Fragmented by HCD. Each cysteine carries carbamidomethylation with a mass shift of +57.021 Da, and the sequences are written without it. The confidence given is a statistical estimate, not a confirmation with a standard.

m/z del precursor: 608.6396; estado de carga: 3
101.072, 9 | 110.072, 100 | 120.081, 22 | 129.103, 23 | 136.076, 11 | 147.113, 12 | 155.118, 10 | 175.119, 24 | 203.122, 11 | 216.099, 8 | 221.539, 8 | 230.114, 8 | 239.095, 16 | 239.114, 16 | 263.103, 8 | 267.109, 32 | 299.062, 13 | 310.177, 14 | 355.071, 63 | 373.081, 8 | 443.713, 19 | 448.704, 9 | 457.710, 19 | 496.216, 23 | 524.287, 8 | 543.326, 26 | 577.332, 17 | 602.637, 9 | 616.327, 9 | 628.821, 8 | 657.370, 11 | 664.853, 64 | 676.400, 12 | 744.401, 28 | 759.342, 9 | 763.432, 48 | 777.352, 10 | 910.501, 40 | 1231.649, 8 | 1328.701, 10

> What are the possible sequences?
HETQPPSHFSVSTITR
Match confidence: very strong, 99%

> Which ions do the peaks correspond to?
175.119: y1 | 577.332: y5 | 676.400: y6 | 763.432: y7 | 910.501: y8 | 524.287: y9++ | 1231.649: y11 | 616.327: y11++ | 1328.701: y12 | 664.853: y12++ | 267.109: b2 | 496.216: b4 | 777.352: b7 | 457.710: b8++ | 759.342: b7-H2O | 448.704: b8-H2O++ | 239.114: a2 | 602.637: precursor-H2O+++ | 230.114: int(TQ) | 101.072: immonium Q | 110.072: immonium H | 120.081: immonium F

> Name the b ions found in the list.
b2, b4, b7 and b8.

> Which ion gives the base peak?
m/z 110.072 is identified as immonium H, representing the immonium ion of histidine.